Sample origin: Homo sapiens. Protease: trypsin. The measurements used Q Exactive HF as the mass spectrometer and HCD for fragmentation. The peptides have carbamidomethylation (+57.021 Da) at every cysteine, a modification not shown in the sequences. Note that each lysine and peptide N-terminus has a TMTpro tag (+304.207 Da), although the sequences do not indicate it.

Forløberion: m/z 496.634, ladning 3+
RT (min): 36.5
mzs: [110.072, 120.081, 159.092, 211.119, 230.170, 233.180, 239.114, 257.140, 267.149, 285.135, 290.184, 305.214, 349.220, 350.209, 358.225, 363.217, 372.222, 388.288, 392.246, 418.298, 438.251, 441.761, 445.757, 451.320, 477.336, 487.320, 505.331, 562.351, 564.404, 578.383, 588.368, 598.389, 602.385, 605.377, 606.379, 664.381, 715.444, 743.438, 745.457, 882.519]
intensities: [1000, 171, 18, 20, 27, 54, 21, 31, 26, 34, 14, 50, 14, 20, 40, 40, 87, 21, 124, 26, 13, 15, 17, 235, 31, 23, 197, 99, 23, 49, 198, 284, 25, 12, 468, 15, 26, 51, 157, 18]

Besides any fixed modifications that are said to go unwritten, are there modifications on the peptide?
No reportable modification.

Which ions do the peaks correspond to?
110.072 -> imm. H, 120.081 -> imm. F, 211.119 -> TH-28 internal, 239.114 -> TH internal, 257.140 -> HF-28 internal, 285.135 -> HF internal, 305.214 -> intact tag, 363.217 -> b4-18^2+, 372.222 -> b4^2+, 392.246 -> b1, 441.761 -> y4^2+, 445.757 -> b5^2+, 451.320 -> y1, 477.336 -> a2, 487.320 -> b2-18, 505.331 -> b2, 578.383 -> a3, 588.368 -> b3-18, 598.389 -> y2, 606.379 -> b3, 715.444 -> a4, 743.438 -> b4, 745.457 -> y3, 882.519 -> y4

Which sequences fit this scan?
#1 SLTHFFK [0.99]

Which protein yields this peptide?
2',5'-phosphodiesterase 12 (PDE12, Q6L8Q7), residues 533 to 539.

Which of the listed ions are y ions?
y1, y2, y3 and y4.

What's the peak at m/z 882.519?
That peak, m/z 882.519, is y4: the last 4 residues (HFFK), charge 1+.